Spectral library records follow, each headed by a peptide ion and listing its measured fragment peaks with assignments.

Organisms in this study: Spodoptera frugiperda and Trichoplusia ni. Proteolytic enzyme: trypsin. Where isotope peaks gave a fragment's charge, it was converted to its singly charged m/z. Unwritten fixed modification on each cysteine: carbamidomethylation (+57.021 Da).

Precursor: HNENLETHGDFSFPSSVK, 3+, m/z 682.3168
120.081 [194] imm F
129.103 [717] y1-H2O
130.086 [308] y1-NH3
136.075 [134]
136.957 [132]
147.113 [350] y1
178.236 [609]
234.940 [162]
244.093 [182] internal-NE
252.110 [606] b2
517.300 [868] y5
560.972 [158]
574.243 [775] b10++
595.664 [200]
608.282 [307] b5
647.774 [223] b11++
654.820 [201] y12++
676.981 [289]
691.287 [245] b12++
704.402 [229]
737.320 [359] b6
750.832 [209]
755.815 [241] b13-H2O++
756.324 [296] b13-NH3++
764.831 [305] b13++
820.365 [286] b7-H2O
838.368 [290] b7
954.944 [305]
1070.522 [999] y10
1071.511 [331]
1122.545 [263]
1152.536 [303]
1292.271 [200]
1998.833 [187]
ID confidence: 99%